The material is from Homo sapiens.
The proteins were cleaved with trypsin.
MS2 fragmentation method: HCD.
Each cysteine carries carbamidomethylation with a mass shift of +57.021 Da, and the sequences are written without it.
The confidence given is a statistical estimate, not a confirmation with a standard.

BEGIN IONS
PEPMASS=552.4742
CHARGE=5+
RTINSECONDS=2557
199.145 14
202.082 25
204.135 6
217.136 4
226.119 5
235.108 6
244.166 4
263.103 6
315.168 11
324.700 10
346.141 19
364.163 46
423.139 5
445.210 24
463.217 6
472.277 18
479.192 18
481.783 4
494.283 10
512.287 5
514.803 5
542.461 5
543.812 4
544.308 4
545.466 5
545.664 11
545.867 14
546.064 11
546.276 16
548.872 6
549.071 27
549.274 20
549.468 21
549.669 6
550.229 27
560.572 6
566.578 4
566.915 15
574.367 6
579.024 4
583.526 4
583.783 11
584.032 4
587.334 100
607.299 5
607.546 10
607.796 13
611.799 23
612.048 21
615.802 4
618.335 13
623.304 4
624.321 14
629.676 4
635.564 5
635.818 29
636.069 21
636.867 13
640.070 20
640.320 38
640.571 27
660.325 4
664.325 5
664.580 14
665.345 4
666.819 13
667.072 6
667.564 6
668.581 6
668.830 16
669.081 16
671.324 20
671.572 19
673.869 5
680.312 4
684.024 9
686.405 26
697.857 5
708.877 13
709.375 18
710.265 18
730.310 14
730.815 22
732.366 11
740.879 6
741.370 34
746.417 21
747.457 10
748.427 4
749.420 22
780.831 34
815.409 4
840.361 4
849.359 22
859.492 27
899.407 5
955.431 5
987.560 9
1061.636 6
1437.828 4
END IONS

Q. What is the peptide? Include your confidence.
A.
1. SNLLRHQLVHTGERPFYCADCGK [high, 99%]

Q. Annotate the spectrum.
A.
204.135	y2
364.163	y3
479.192	y4
550.229	y5
710.265	y6
730.310	y12++
780.831	y13++
849.359	y14++
566.578	y14+++
955.431	y16++
815.409	y20+++
202.082	b2
315.168	b3
481.783	b8++
1061.636	b9
840.361	y14-H2O++
548.872	prec-H2O^5
549.071	prec-NH3^5
549.274	prec-NH3^5 iso1
730.815	y12++ iso1